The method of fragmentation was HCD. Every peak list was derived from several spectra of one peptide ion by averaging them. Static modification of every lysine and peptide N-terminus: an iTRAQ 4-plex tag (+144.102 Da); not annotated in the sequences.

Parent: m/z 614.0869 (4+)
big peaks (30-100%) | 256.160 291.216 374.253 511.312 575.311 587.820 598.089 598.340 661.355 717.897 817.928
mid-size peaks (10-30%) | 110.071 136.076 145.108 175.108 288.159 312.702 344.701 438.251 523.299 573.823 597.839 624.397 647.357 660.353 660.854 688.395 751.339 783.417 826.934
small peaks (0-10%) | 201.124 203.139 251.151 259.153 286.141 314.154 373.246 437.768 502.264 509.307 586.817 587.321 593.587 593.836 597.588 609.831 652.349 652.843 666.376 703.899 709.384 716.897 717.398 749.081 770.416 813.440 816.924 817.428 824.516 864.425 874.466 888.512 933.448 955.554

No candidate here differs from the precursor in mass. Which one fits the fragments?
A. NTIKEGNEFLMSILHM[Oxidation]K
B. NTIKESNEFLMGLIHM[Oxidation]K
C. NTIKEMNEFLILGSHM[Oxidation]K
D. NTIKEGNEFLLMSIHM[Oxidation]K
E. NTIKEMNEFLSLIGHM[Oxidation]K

Option: A; peptide: NTIKEGNEFLMSILHM[Oxidation]K.

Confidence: very high
Labelled peaks: immonium H = 110.07; tag ion = 145.11; SI internal = 201.12; LH internal = 251.15; y3-CH4SO^2 = 256.16; b1 = 259.15; y3^2 = 288.16; y1 = 291.22; y4-CH4SO^2 = 312.70; y4^2 = 344.70; b4^2 = 373.25; y2-CH4SO = 374.25; b5^2 = 437.77; y2 = 438.25; y3-CH4SO = 511.31; b7^2 = 523.30; y3 = 575.31; b8^2 = 587.82; precursor-CH4SO^4 = 598.09; precursor-CH4SO^4 M+1 = 598.34; precursor-NH3^4 = 609.83; y4-CH4SO = 624.40; b9-H2O^2 = 652.35; b9-NH3^2 = 652.84; b9^2 = 661.36; y4 = 688.40; b10-NH3^2 = 709.38; b10^2 = 717.90; b11^2 = 783.42; b12-H2O^2 = 817.93; y6-CH4SO = 824.52; b12^2 = 826.93; b13-H2O^2 = 874.47; y6 = 888.51; y7-CH4SO = 955.55